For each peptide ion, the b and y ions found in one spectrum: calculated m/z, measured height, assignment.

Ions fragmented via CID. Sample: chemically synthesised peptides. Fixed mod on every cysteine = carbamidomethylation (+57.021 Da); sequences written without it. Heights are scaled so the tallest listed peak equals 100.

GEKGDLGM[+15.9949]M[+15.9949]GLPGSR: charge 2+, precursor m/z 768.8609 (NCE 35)
416.225 100 y4
487.215 21 b5
529.309 3 y5
586.331 14 y6
600.299 17 b6
657.320 3 b7
675.829 38 y13 2+
733.366 7 y7
740.350 7 y14 2+
880.402 3 y8
937.423 24 y9
1050.507 24 y10
1121.497 48 b11
1165.534 7 y11
1222.555 24 y12

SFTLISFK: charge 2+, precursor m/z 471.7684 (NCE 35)
235.108 32 b2
294.181 3 y2
336.155 8 b3
354.718 2 y6 2+
381.213 15 y3
428.252 1 y7 2+
449.239 6 b4
494.297 14 y4
562.324 7 b5
607.381 13 y5
649.356 2 b6
708.429 100 y6

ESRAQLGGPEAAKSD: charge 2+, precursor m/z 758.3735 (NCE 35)
349.172 12 y3
373.183 5 b3
416.196 25 y9 2+
420.209 11 y4
444.220 4 b4
472.738 3 y10 2+
491.246 12 y5
513.254 5 b10 2+
536.767 2 y11 2+
548.773 16 b11 2+
572.279 20 b5
584.291 15 b12 2+
620.289 3 y6
648.339 16 b13 2+
650.336 7 y13 2+
685.363 55 b6
691.855 100 b14 2+
693.852 71 y14 2+
717.341 11 y7
742.384 17 b7
774.363 6 y8
799.406 21 b8
831.384 19 y9
896.458 8 b9
944.468 10 y10
1025.501 34 b10
1072.527 3 y11
1096.538 44 b11
1143.564 6 y12
1167.575 91 b12
1295.670 5 b13

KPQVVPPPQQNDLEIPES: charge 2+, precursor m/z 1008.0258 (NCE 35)
332.145 46 y3
354.214 1 b3
445.229 9 y4
453.282 11 b4
552.350 90 b5
649.403 2 b6
687.356 1 y6
785.915 6 b14 2+
842.457 71 b15 2+
843.509 18 b8
890.983 7 b16 2+
916.426 2 y8
971.567 3 b9
1044.484 2 y9
1099.626 3 b10
1213.669 2 b11
1328.696 4 b12
1366.649 3 y12
1441.780 6 b13
1463.701 59 y13
1570.822 14 b14
1683.906 100 b15

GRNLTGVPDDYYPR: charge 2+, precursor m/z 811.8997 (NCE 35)
272.172 2 y2
328.173 2 b3
435.235 2 y3
598.298 100 y4
599.326 24 b6
698.394 10 b7
713.325 48 y5
795.447 2 b8
910.474 45 b9
925.405 24 y7
1024.473 2 y8
1025.501 86 b10
1081.495 6 y9
1182.543 5 y10
1188.564 4 b11
1295.627 3 y11
1351.628 8 b12
1409.670 4 y12
1448.680 2 b13

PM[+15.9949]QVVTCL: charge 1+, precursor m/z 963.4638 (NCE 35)
373.154 66 b3
393.180 7 y3
472.222 78 b4
492.249 3 y4
571.291 100 b5
591.317 12 y5
672.339 35 b6
719.376 19 y6
832.369 71 b7
866.411 7 y7

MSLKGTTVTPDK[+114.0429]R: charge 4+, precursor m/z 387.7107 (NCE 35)
175.119 2 y1
209.132 24 y2 2+
219.080 3 b2
244.133 1 y5 3+
310.838 1 y7 3+
315.172 43 y4 2+
344.521 1 y8 3+
360.191 5 b7 2+
365.696 27 y5 2+
406.226 1 y10 3+
409.726 2 b8 2+
415.230 4 y6 2+
417.257 6 y2
443.921 16 y11 3+
458.575 4 b12 3+
460.259 9 b4
465.754 2 y7 2+
472.932 100 y12 3+
516.278 3 y8 2+
532.284 5 y3
566.289 8 b11 2+
629.337 19 y4
687.358 5 b12 2+
719.376 2 b7
730.384 3 y5
818.444 3 b8
919.492 3 b9